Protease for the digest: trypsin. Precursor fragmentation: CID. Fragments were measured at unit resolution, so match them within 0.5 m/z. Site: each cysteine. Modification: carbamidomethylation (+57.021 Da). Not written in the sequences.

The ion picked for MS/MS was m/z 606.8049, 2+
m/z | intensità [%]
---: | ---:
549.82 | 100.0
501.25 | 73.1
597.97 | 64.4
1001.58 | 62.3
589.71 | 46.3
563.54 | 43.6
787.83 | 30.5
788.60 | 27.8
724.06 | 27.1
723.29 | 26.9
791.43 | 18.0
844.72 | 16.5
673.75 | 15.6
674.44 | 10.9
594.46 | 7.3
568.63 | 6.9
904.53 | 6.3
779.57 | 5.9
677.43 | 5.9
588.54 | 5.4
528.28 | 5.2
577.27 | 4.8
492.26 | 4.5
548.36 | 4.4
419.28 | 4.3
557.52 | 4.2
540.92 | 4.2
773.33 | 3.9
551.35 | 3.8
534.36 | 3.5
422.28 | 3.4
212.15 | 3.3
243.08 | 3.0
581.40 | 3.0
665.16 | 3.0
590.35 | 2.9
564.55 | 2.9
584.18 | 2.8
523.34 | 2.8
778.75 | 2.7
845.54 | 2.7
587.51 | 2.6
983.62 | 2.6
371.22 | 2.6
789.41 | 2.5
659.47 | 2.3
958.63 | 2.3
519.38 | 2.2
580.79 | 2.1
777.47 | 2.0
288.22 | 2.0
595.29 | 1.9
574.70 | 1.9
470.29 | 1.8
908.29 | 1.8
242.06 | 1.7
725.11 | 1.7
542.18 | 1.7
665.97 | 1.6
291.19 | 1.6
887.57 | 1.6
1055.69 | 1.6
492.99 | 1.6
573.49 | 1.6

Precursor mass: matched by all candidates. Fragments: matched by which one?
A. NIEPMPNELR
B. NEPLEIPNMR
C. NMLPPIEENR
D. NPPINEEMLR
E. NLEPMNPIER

D, which is NPPINEEMLR. Matched b and y ions: 3 for A, 1 for B, 2 for C, 12 for D and 2 for E.

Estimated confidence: 99%
Peak assignments: y2 at 288.22, y3 at 419.28, y4 at 548.36, y5 at 677.43, y6 at 791.43, y7 at 904.53, y8 at 1001.58, y8 2+ at 501.25, y9 2+ at 549.82, b2 at 212.15, b4 at 422.28, y5-H2O at 659.47, y6-H2O at 773.33, y8-H2O at 983.62, b3-H2O at 291.19, b5-NH3 at 519.38, precursor-H2O 2+ at 597.97